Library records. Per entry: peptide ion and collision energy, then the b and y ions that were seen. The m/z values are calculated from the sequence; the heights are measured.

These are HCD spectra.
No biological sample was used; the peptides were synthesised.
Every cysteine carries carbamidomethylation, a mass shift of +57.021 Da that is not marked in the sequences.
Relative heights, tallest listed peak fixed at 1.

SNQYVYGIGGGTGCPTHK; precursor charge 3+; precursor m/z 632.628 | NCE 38
147.1128;0.35 y1
202.0822;0.36 b2
284.1717;0.35 y2
330.1408;0.31 b3
429.2003;0.07 y8^2
482.2722;0.57 y4
486.2218;0.23 y10^2
493.2041;0.10 b4
542.7639;0.08 y11^2
642.3028;0.08 y5
699.3243;0.30 y6
800.3719;0.12 y7
857.3934;0.23 y8
914.4149;0.22 y9
971.4363;1.00 y10
1141.5419;0.12 y12

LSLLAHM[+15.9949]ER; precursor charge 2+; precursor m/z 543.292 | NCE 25
175.1190;0.09 y1
201.1234;0.21 b2
294.6316;0.05 y4^2
304.1616;0.05 y2
314.2074;0.38 b3
330.1501;0.10 y5^2
386.6922;0.38 y6^2
427.2915;0.13 b4
443.2342;0.83 y7^2
451.1969;0.17 y3
486.7502;0.73 y8^2
498.3286;0.08 b5
588.2559;0.72 y4
635.3875;0.08 b6
659.2930;1.00 y5
772.3770;0.44 y6
782.4229;0.03 b7
885.4611;0.15 y7
911.4655;0.04 b8
972.4931;0.07 y8

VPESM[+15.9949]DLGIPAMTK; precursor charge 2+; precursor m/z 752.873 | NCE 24
147.1128;0.13 y1
197.1284;0.06 b2
248.1605;0.09 y2
326.1711;0.10 b3
379.2010;0.04 y3
413.2031;0.05 b4
450.2381;0.02 y4
547.2908;0.51 y5
560.2385;0.02 b5
660.3749;0.02 y6
675.2654;0.03 b6
703.3387;1.00 y13^2
717.3964;0.14 y7
788.3495;0.05 b7
830.4804;0.05 y8
845.3710;0.03 b8
945.5074;0.04 y9
958.4550;0.25 b9
1092.5427;0.06 y10
1126.5449;0.03 b11
1179.5748;0.11 y11
1257.5853;0.03 b12
1308.6174;0.09 y12
1358.6331;0.02 b13